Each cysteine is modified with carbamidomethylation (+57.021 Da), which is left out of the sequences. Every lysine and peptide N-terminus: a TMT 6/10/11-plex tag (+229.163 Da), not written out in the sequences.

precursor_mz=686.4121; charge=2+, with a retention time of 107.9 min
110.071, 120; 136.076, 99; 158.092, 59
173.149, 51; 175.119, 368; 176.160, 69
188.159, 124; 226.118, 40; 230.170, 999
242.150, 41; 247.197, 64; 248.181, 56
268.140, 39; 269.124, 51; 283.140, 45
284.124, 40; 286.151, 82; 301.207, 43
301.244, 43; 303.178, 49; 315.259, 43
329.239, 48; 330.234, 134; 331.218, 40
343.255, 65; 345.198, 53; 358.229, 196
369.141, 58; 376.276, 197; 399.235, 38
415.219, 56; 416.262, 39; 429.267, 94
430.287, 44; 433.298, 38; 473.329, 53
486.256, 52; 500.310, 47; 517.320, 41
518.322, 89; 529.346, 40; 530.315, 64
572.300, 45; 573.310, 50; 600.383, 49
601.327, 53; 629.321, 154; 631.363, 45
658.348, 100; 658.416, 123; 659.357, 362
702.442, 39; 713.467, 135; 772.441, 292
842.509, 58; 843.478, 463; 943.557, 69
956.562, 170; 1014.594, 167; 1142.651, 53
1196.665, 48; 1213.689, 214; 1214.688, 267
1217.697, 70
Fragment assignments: [(175.119, "y1 +R"), (303.178, "y2 +Q"), (416.262, "y3 +L"), (529.346, "y4 +L"), (600.383, "y5 +A"), (713.467, "y6 +L"), (842.509, "y7 +E"), (943.557, "y8 +T"), (1014.594, "y9 +A"), (358.229, "b1 +Q"), (429.267, "b2 +A"), (530.315, "b3 +T"), (659.357, "b4 +E"), (772.441, "b5 +L"), (843.478, "b6 +A"), (956.562, "b7 +L"), (158.092, "y1-NH3"), (286.151, "y2-NH3"), (399.235, "y3-NH3"), (330.234, "a1"), (631.363, "a4"), (242.150, "int LQ"), (415.219, "int ATEL"), (230.170, "intact tag")]
Sequence: QATELALLQR
Estimated probability: 99%
Modifications: only the fixed ones; Formula: C57[13C]4H107N16[15N]O18; Theoretical neutral mass: 1370.8085 Da; Precursor mass error: +0.9 ppm; Intensity explained: 58%; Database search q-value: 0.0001; Measured neutral mass: 1370.810 Da

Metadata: Organism: Sus scrofa domesticus. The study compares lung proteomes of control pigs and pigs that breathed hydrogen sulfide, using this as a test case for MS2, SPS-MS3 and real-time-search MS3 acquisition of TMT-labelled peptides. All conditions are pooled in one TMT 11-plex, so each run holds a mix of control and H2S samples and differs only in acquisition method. Sample conditions: material: lung tissue; tmt mix: control and hydrogen sulfide inhalation lung samples; fraction: fraction 4. The enzyme used for digestion was trypsin. For these measurements the instrument was Orbitrap Fusion Lumos and fragmentation was done by HCD.